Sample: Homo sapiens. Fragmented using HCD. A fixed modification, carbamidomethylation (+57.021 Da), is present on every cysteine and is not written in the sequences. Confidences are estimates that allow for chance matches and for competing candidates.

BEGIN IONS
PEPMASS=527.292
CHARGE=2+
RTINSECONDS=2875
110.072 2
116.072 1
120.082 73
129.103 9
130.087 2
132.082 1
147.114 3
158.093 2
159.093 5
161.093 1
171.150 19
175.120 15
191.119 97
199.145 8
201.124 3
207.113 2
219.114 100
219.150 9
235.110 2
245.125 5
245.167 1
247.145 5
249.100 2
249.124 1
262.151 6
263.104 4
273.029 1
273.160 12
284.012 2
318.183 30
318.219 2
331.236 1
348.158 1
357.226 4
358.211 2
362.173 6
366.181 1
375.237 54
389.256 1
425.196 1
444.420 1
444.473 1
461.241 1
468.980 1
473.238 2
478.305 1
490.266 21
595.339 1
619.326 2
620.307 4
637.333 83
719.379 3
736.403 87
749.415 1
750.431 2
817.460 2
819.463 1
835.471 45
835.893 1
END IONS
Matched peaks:
y1+	175.12
y2+	262.15
y3+	375.24
y4+	490.27
y5+	637.33
y6+	736.40
y7+	835.47
b2+	219.11
b3+	318.18
y1-NH3+	158.09
y2-NH3+	245.13
y3-H2O+	357.23
y3-NH3+	358.21
y4-NH3+	473.24
y5-H2O+	619.33
y5-NH3+	620.31
y6-NH3+	719.38
y7-H2O+	817.46
a2+	191.12
int. VV-CO	171.15
int. VV	199.15
int. IS	201.12
int. FV-CO	219.15
int. FD-CO	235.11
int. FV	247.15
int. FD	263.10
int. VFD	362.17
int. VVFD	461.24
imm. F	120.08
Candidates:
1) AFVVFDISR (0.99)
Source protein: Ras-related protein Rab-32 (RAB32, Q13637)
Protein's organism: Homo sapiens
Order not shown by the fragments: A1-F2